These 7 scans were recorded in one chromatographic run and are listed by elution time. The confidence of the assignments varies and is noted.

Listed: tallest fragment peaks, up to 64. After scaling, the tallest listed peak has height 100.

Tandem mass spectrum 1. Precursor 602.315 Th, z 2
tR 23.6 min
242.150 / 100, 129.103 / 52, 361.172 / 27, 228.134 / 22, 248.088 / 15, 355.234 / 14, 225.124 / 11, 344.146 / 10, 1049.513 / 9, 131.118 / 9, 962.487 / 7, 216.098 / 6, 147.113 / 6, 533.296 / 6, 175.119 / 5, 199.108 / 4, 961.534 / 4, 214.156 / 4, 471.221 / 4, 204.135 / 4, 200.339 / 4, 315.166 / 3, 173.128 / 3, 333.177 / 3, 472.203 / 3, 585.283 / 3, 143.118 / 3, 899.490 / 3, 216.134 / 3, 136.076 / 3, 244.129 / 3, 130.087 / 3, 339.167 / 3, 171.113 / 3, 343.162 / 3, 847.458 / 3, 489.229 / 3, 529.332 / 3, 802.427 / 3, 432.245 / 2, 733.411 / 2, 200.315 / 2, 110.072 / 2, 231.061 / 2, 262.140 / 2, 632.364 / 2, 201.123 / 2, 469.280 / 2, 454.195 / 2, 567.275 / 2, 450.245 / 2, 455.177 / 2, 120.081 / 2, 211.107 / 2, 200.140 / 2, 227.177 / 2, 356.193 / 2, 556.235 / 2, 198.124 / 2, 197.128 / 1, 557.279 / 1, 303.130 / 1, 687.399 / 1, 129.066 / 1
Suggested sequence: TNSPDASPSVVK selected as M+2
Confidence: 0.65
Alternative assignments: something else (0.35)
Assigned peaks: 147.113 y(1), 529.332 y(5), 687.399 y(7), 802.427 y(8), 899.490 y(9), 450.245 y(9)++, 216.098 b(2), 303.130 b(3), 129.103 y(1)-H2O, 130.087 y(1)-NH3

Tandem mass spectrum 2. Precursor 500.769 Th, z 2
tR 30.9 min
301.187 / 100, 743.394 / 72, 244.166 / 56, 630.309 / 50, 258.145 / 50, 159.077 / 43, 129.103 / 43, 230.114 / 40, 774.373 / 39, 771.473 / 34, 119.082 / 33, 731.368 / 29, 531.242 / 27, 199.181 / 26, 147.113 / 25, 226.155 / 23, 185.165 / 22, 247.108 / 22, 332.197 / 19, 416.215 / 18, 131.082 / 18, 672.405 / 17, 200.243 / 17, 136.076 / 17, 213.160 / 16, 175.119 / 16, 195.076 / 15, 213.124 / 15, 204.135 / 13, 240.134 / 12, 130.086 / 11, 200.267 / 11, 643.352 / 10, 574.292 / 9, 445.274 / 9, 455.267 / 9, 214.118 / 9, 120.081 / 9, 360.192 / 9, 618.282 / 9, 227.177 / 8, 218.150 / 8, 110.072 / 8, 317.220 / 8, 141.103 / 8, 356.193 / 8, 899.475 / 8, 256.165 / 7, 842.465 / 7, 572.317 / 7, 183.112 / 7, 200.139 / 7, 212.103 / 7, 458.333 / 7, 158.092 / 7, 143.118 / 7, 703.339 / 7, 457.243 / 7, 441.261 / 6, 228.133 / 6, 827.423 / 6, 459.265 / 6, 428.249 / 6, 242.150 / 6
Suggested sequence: TGVLVDD[+57.0215]PK
Confidence: 0.70
Alternative assignments: something else (0.30)
Assigned peaks: 147.113 y(1), 244.166 y(2), 416.215 y(3), 531.242 y(4), 630.309 y(5), 743.394 y(6), 842.465 y(7), 159.077 b(2), 258.145 b(3), 129.103 y(1)-H2O, 130.086 y(1)-NH3, 226.155 y(2)-H2O, 240.134 b(3)-H2O, 131.082 a(2)

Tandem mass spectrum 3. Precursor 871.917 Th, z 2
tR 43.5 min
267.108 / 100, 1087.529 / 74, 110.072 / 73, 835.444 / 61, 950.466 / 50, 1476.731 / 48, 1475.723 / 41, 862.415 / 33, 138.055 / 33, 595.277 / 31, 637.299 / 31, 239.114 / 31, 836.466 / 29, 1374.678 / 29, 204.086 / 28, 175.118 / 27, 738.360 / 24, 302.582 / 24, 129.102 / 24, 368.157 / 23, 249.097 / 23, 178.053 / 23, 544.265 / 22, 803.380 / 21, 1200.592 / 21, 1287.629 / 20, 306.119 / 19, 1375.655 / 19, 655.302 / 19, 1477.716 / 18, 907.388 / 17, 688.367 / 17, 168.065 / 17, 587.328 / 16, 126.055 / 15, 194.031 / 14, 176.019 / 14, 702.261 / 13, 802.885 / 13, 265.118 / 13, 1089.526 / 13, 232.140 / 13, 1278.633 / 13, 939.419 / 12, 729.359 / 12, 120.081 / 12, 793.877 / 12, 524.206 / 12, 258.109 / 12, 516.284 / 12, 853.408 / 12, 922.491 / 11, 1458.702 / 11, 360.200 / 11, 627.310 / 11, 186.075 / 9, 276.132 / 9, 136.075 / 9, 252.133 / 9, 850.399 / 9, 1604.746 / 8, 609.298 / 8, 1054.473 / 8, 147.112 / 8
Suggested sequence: HETSSIHDFTAGVANR selected as M+1
Confidence: 0.99
Share of listed intensity explained: 66%
Assigned peaks: 175.118 y(1), 360.200 y(3), 516.284 y(5), 587.328 y(6), 688.367 y(7), 835.444 y(8), 950.466 y(9), 1087.529 y(10), 544.265 y(10)++, 1200.592 y(11), 1287.629 y(12), 1374.678 y(13), 1475.723 y(14), 738.360 y(14)++, 1604.746 y(15), 802.885 y(15)++, 267.108 b(2), 368.157 b(3), 655.302 b(6), 907.388 b(8), 1054.473 b(9), 1458.702 y(14)-NH3, 729.359 y(14)-H2O++, 793.877 y(15)-H2O++, 249.097 b(2)-H2O, 524.206 b(5)-H2O, 637.299 b(6)-H2O, 239.114 a(2), 627.310 a(6), 862.415 precursor-H2O++, 110.072 imm H, 120.081 imm F, 803.380 y(15)++ isotope, 1476.731 y(14) isotope

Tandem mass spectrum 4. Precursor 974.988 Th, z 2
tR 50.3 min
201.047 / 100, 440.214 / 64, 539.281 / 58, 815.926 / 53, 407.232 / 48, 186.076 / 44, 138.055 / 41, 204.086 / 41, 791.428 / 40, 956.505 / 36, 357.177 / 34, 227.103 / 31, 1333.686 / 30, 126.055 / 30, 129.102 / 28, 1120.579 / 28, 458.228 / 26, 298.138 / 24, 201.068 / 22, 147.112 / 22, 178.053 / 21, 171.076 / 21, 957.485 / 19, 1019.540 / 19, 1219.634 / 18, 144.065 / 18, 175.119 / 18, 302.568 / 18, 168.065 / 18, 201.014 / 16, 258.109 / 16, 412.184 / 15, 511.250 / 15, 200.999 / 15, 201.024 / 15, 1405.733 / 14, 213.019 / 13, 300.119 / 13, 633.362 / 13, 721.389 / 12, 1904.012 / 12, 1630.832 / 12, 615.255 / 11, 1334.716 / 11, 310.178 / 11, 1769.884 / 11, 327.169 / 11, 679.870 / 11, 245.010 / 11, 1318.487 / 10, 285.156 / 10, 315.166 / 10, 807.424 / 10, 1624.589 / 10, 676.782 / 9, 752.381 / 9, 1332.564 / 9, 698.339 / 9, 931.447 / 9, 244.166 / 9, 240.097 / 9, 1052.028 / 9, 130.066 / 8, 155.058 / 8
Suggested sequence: STEPEANVTGLQEGKPYK selected as M+1
Confidence: 0.90
Share of listed intensity explained: 28%
Assigned peaks: 147.112 y(1), 310.178 y(2), 407.232 y(3), 721.389 y(6), 1019.540 y(9), 1120.579 y(10), 1333.686 y(12), 1630.832 y(15), 815.926 y(15)++, 615.255 b(6), 129.102 y(1)-H2O, 807.424 y(15)-NH3++, 171.076 b(2)-H2O, 300.119 b(3)-H2O, 285.156 internal ANV, 298.138 internal PEA, 315.166 internal NVT, 511.250 internal PEANV

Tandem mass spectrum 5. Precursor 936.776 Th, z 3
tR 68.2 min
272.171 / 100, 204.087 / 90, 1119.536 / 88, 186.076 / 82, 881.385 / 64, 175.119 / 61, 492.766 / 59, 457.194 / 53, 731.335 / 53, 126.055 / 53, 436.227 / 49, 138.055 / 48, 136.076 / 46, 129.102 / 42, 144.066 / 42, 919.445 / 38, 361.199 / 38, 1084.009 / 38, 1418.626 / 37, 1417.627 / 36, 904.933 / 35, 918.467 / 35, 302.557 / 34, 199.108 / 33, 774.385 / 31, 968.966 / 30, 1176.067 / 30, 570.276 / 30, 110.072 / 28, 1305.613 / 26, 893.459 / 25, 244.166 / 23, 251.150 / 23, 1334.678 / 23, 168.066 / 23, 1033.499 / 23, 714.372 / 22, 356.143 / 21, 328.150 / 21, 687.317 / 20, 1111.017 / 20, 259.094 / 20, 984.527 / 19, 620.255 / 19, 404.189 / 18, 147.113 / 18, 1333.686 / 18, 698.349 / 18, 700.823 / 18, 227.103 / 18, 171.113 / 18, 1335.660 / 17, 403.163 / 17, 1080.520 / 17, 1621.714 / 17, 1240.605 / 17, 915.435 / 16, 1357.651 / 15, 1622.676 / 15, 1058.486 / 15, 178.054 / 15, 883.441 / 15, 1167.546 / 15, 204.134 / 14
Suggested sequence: TPEEIATEQGVNVSSLRDPQHDNDR selected as M+1
Confidence: 0.90
Share of listed intensity explained: 31%
Assigned peaks: 175.119 y(1), 404.189 y(3), 881.385 y(7), 904.933 y(16)++, 968.966 y(17)++, 1033.499 y(18)++, 1084.009 y(19)++, 1119.536 y(20)++, 1176.067 y(21)++, 1240.605 y(22)++, 199.108 b(2), 328.150 b(3), 457.194 b(4), 570.276 b(5), 1111.017 y(20)-NH3++, 1167.546 y(21)-NH3++, 171.113 a(2), 356.143 internal PEE, 110.072 imm H

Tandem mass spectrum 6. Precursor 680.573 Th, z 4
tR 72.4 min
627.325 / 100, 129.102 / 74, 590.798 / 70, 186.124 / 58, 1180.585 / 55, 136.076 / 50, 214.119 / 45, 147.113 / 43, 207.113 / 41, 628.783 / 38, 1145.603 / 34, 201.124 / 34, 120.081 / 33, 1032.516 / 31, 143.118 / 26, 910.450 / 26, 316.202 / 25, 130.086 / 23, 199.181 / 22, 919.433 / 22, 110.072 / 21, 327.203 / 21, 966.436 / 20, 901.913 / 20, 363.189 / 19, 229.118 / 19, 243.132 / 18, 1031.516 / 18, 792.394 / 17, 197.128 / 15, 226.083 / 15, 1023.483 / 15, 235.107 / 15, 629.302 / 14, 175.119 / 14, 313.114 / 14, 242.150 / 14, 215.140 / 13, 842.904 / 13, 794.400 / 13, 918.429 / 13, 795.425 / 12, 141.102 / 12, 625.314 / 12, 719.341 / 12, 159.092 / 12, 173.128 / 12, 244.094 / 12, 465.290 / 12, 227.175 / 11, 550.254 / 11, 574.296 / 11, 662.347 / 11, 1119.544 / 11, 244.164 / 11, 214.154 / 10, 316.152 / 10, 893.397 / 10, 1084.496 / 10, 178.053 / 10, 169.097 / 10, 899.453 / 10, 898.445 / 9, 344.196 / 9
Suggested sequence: ENSLDIIEGSNDKYTNEDQEKFK selected as M+3
Confidence: 0.60
Alternative assignments: something else (0.40)
Assigned peaks: 147.113 y(1), 794.400 y(6), 901.913 y(15)++, 966.436 y(16)++, 244.094 b(2), 129.102 y(1)-H2O, 130.086 y(1)-NH3, 662.347 y(5)-NH3, 893.397 y(15)-NH3++, 226.083 b(2)-H2O, 313.114 b(3)-H2O, 120.081 imm F, 136.076 imm Y

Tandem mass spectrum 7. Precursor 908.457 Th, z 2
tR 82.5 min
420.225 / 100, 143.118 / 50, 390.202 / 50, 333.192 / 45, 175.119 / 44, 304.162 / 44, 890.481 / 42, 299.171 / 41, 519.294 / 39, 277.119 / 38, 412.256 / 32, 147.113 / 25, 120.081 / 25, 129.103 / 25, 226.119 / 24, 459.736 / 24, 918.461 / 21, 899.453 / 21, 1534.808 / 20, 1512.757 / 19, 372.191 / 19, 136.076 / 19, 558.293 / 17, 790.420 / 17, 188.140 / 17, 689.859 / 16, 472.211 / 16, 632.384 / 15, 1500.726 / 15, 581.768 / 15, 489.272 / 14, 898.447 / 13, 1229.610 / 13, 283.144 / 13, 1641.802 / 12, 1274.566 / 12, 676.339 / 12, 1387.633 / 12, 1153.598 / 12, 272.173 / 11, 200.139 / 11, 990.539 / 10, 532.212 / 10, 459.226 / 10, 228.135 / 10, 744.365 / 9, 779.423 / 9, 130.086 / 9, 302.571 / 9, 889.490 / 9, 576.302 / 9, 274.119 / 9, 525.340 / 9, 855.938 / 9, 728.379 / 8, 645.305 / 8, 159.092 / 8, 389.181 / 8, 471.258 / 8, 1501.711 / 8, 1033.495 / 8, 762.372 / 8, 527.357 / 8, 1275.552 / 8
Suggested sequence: [+57.0215]-IQLLEEDLERSEER
Confidence: 0.70
Alternative assignments: something else (0.30)
Assigned peaks: 175.119 y(1), 304.162 y(2), 676.339 y(5), 918.461 y(7), 459.736 y(7)++, 1033.495 y(8), 581.768 y(9)++, 299.171 b(2), 412.256 b(3), 525.340 b(4), 898.447 b(7), 1512.757 b(12), 1641.802 b(13), 1387.633 y(11)-NH3, 1500.726 y(12)-NH3, 143.118 a(1), 899.453 precursor-H2O++

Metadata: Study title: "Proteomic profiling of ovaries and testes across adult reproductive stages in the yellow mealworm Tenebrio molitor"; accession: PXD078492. The origin of the sample is Tenebrio molitor. Sample details: material: ovary; time: 1 days post-eclosion. Protein cleavage by trypsin. Fragmentation: HCD; instrument: Q Exactive HF.